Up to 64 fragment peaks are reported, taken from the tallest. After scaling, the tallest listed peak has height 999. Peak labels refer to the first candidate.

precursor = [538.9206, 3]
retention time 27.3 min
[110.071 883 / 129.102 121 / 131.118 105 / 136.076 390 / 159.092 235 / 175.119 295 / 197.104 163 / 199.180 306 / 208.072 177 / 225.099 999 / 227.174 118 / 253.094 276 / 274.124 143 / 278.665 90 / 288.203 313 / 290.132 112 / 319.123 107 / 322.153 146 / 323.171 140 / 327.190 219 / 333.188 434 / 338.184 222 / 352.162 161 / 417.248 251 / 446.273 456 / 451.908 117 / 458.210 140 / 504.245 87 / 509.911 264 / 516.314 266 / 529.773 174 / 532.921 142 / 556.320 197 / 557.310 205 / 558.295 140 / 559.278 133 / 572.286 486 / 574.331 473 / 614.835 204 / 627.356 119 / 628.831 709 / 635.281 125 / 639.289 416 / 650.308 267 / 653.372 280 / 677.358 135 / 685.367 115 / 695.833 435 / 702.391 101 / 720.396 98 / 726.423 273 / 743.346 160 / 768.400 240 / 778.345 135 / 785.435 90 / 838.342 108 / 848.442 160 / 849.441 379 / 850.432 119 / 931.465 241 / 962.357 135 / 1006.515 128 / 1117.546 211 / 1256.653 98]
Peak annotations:
m/z 225.099: b2+
m/z 110.071: imm. H
m/z 695.833: y10++
m/z 639.289: y9++
m/z 136.076: imm. Y
m/z 288.203: y2+
m/z 175.119: y1+
m/z 653.372: y5+
m/z 516.314: y4+
m/z 509.911: y11+++
m/z 417.248: y3+
m/z 931.465: y7+
m/z 768.400: y6+
m/z 159.092: imm. W
m/z 338.184: b3+
m/z 327.190: y5++
m/z 1117.546: y8+
m/z 197.104: a2+
m/z 274.124: int(LC(cam))
m/z 532.921: p-H2O+++
m/z 559.278: y8++
Rank 1: SHLC(cam)WYDHVEIR 0.99
Elemental formula: C72H103N21O20S | Mass error: -0.6 ppm | Matched intensity: 44% | Bond coverage: 11 of 11 | Residues the ladder does not order: none
Further peaks fit a co-eluting peptide: DHVYLQLHHLPPQQLASR, 4+, precursor 538.79. Ions: b2+ 253.094, y3+ 333.188, b3+ 352.162, y4+ 446.273, y5+ 574.331, y6+ 702.391, b8+ 1006.515, b10+ 1256.653

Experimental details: Material from Scophthalmus maximus was analysed. Recorded for this sample: material: liver lipid droplets; time: 48 hours post-injection; treatment: PBS injection (control). The peptides result from digestion with trypsin. Precursors were fragmented using HCD; instrument: Q Exactive HF.